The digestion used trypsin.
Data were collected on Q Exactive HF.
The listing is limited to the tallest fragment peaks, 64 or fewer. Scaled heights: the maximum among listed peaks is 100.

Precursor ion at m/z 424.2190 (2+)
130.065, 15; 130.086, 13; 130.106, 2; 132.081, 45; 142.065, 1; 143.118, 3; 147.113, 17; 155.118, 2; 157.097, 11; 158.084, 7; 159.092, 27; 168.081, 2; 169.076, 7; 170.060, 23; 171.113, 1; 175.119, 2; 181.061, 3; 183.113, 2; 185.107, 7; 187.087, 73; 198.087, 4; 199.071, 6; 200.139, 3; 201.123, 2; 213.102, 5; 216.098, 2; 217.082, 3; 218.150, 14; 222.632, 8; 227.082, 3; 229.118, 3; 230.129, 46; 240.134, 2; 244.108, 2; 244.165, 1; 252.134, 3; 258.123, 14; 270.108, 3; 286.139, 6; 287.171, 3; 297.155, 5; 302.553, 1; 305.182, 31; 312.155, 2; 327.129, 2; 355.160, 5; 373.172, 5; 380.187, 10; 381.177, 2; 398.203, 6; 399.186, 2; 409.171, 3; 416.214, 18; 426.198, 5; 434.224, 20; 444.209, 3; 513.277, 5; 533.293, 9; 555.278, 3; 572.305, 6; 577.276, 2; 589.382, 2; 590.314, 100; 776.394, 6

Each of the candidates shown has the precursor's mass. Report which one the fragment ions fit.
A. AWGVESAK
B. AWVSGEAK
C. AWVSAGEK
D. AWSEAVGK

It's A: AWGVESAK. Matches (b and y ions) = 8 for A, 5 for B, 4 for C and 4 for D.

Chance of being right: 0.99
Fragment ions:
y_1-NH3	130.086
y_1	147.113
int GV	157.097
imm W	159.092
int ES-H2O	199.071
y_2-H2O	200.139
y_2-NH3	201.123
int ES	217.082
y_2	218.150
int VE	229.118
a_2	230.129
int WG	244.108
b_2	258.123
int GVE	286.139
y_3-H2O	287.171
y_3	305.182
int GVES	373.172
y_7-NH3++	380.187
y_4-H2O	416.214
y_4	434.224
y_5	533.293
y_6-H2O	572.305
y_6	590.314
y_7	776.394